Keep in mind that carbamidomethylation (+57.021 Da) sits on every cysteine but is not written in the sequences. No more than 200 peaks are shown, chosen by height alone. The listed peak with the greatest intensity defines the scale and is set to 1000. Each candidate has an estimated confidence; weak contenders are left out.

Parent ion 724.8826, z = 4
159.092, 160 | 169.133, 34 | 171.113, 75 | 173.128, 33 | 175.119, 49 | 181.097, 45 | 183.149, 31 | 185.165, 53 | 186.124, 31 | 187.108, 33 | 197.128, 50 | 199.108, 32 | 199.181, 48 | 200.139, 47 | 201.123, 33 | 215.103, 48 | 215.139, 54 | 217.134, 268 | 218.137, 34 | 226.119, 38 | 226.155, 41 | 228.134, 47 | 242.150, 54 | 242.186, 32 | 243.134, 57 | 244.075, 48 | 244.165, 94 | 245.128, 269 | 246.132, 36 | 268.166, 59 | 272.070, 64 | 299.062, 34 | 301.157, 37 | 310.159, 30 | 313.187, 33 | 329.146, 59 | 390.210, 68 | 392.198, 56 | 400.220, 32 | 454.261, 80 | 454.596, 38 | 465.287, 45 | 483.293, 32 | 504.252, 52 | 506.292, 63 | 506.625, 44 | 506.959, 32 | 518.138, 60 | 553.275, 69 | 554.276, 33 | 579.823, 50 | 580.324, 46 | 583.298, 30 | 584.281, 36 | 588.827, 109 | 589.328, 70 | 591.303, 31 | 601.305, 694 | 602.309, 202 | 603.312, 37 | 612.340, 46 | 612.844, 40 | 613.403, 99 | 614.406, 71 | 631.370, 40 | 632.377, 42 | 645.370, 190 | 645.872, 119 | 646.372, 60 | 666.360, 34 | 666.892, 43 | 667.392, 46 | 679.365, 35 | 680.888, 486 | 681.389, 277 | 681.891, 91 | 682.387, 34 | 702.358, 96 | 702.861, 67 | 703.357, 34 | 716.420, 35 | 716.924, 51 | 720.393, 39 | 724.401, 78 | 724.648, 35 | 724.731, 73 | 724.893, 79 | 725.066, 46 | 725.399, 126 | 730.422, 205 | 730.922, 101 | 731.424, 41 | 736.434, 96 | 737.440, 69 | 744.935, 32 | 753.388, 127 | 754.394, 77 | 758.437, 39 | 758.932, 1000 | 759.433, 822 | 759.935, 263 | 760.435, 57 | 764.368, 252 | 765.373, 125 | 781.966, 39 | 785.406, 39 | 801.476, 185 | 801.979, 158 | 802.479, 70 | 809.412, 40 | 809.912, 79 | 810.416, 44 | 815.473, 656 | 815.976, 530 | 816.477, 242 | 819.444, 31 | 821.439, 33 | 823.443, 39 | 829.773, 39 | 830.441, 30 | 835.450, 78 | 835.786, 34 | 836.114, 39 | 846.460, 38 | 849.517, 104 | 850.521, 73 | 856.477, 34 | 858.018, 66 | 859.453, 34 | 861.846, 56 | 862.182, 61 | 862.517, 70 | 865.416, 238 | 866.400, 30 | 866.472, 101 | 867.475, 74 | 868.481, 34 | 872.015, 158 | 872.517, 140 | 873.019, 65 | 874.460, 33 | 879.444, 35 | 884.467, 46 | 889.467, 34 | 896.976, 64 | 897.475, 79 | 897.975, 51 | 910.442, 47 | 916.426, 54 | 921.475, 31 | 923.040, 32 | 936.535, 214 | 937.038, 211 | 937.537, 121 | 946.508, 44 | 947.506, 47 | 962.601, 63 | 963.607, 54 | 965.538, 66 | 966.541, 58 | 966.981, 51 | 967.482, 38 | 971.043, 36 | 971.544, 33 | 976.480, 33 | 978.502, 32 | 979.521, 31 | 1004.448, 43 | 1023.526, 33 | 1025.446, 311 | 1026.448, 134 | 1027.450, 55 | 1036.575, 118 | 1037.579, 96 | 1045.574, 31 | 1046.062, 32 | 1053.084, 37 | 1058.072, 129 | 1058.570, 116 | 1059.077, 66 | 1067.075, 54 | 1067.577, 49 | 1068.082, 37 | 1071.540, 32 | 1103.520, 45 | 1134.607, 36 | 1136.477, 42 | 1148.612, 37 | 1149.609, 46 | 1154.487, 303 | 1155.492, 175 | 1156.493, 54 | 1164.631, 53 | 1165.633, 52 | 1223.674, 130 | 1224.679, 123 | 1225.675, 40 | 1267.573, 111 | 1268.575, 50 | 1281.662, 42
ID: RYLRSTGAALSIAVGLLECTYPNTGGR (almost certain, 99%)
Chemical formula: C125H206N38O39S; Theoretical neutral mass: 2895.5025 Da; Mass error: -0.4 ppm; Share of listed intensity explained: 59%; Cleavages seen: 15 of 26; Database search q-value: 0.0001; Measured neutral mass: 2895.501 Da
Marked peaks:
m/z 171.113: internal AV
m/z 173.128: internal LS-CO
m/z 175.119: y1
m/z 201.123: internal LS
m/z 215.139: internal LE-CO
m/z 217.134: b3(2+)
m/z 228.134: internal AVG
m/z 243.134: internal LE
m/z 301.157: y6(2+)
m/z 313.187: internal GAAL
m/z 390.210: y4
m/z 454.261: b13(3+)
m/z 454.596: b13(3+) iso1
m/z 504.252: y5
m/z 506.292: b15(3+)
m/z 506.625: b15(3+) iso1
m/z 506.959: b15(3+) iso2
m/z 579.823: b11-H2O(2+)
m/z 580.324: b11-H2O(2+) iso1
m/z 583.298: y6-H2O
m/z 584.281: y6-NH3
m/z 588.827: b11(2+)
m/z 589.328: b11(2+) iso1
m/z 601.305: y6
m/z 602.309: y6 iso1
m/z 603.312: y6 iso2
m/z 645.370: b12(2+)
m/z 645.872: b12(2+) iso1
m/z 646.372: b12(2+) iso2
m/z 680.888: b13(2+)
m/z 681.389: b13(2+) iso1
m/z 681.891: b13(2+) iso2
m/z 682.387: b13(2+) iso3
m/z 730.422: b14(2+)
m/z 730.922: b14(2+) iso1
m/z 731.424: b14(2+) iso2
m/z 758.932: b15(2+)
m/z 759.433: b15(2+) iso1
m/z 759.935: b15(2+) iso2
m/z 760.435: b15(2+) iso3
m/z 764.368: y7
m/z 765.373: y7 iso1
m/z 815.473: b16(2+)
m/z 815.976: b16(2+) iso1
m/z 816.477: b16(2+) iso2
m/z 865.416: y8
m/z 872.015: b17(2+)
m/z 872.517: b17(2+) iso1
m/z 873.019: b17(2+) iso2
m/z 936.535: b18(2+)
m/z 937.038: b18(2+) iso1
m/z 937.537: b18(2+) iso2
m/z 1023.526: y20-NH3(2+)
m/z 1025.446: y9
m/z 1026.448: y9 iso1
m/z 1027.450: y9 iso2
m/z 1058.072: b20-H2O(2+)
m/z 1058.570: b20-H2O(2+) iso1
m/z 1059.077: b20-H2O(2+) iso2
m/z 1067.075: b20(2+)
m/z 1067.577: b20(2+) iso1
m/z 1068.082: b20(2+) iso2
m/z 1136.477: y10-H2O
m/z 1148.612: b21(2+)
m/z 1154.487: y10
m/z 1155.492: y10 iso1
m/z 1156.493: y10 iso2
m/z 1267.573: y11
m/z 1268.575: y11 iso1
Looks chimeric with: VDNVKEYQKVVDAEWQILYNKLAK/4 at m/z 724.14, with b2 215.103, b3 329.146, y6 736.434, y7 849.517, y8 962.601, b8 976.480

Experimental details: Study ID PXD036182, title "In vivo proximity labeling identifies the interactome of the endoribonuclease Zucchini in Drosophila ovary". The sample was taken from Drosophila melanogaster. Experimental condition: material: ovary; genotype: transgenic Zucchini-TurboID; treatment: bait: Zucchini-TurboID; extract: streptavidin-enriched biotinylated peptides. Protease: trypsin. Tandem mass spectra were obtained on Orbitrap Eclipse by means of HCD fragmentation.